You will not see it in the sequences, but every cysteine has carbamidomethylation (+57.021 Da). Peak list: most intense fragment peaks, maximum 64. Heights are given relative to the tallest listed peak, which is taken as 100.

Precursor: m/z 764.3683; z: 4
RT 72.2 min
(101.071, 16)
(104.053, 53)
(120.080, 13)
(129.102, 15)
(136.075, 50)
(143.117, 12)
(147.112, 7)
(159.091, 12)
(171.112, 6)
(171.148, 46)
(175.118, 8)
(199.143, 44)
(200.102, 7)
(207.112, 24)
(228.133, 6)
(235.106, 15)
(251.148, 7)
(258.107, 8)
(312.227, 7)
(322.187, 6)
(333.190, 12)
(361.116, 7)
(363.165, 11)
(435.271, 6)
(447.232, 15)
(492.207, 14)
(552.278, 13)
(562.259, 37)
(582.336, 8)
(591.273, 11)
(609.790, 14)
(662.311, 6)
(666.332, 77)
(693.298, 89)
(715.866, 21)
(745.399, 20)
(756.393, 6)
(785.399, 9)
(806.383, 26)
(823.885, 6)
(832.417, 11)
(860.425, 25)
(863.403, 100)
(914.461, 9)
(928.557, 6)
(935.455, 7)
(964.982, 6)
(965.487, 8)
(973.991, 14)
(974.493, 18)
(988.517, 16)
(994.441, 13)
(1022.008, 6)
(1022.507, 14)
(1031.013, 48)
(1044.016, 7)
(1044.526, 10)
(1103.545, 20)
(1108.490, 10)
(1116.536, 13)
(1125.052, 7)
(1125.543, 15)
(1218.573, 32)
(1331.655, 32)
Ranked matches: {"YAQEVAGLKDKVQQATSENMGLMDNWK": "99%"}
Modifications: none | Calculated mass: 3053.4587 Da | Matched intensity: 60% | Bonds covered: 15 of 26 | Protein match: CAP-Gly domain-containing linker protein 2 (CLIP2, Q9UDT6) | Protein's organism: Homo sapiens
Explained peaks: 101.071 imm Q, 104.053 imm M, 129.102 y1-H2O, 136.075 imm Y, 143.117 int. VA-CO, 147.112 y1, 159.091 imm W, 171.112 int. VA, 200.102 int. AQ, 207.112 a2, 228.133 int. VQ, 235.106 b2, 258.107 int. QE, 333.190 y2, 361.116 int. MDN, 363.165 b3, 447.232 y3, 492.207 b4, 562.259 y4, 591.273 b5, 662.311 b6, 693.298 y5, 806.383 y6, 832.417 b8, 863.403 y7, 964.982 b18-H2O^2+, 965.487 b18-H2O^2+ isotope, 973.991 b18^2+, 974.493 b18^2+ isotope, 994.441 y8, 1022.008 b19-H2O^2+, 1022.507 b19-NH3^2+, 1031.013 b19^2+, 1108.490 y9, 1116.536 b21-NH3^2+, 1125.052 b21^2+

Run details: Organism of origin: Homo sapiens. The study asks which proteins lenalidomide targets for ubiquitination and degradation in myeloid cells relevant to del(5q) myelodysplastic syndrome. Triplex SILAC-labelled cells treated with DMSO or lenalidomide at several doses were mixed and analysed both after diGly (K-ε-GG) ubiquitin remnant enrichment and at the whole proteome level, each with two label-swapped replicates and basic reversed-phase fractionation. The sample: extract: whole proteome; method: triplex SILAC (light/medium/heavy), basic reversed-phase fractionation, Q Exactive; silac mix: light lenalidomide 1 uM, medium lenalidomide 10 uM, heavy DMSO; fraction: 19. The protein sample was treated with trypsin for digestion. Note that fragmentation was by HCD.